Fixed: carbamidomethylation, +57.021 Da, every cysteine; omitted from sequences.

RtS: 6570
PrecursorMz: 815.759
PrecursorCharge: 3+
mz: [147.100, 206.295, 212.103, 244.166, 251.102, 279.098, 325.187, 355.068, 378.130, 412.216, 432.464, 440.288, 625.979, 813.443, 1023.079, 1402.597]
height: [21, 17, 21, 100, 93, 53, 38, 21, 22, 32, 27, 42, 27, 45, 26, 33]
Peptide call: DYLTISPNLLEELMNSTAPVPK
Probability correct: 0.60
Alternatives: n/a
Observed mass: 2444.255 Da
Annotation: 212.103 is internal PN; 244.166 is y2; 251.102 is a2; 279.098 is b2; 325.187 is internal PNL; 440.288 is y4; 813.443 is y8

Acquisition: Source species: Madurella mycetomatis. Experimental condition: strain: MM55; material: mycelia; treatment: iron limitation; time: 7 days; medium: iron-deplete yeast nitrogen base with glucose and glutamine, pH 6.5; extract: SDS lysate, FASP tryptic digest. Digestion of the proteins employed trypsin. Acquisition details: instrument Q Exactive, fragmentation HCD.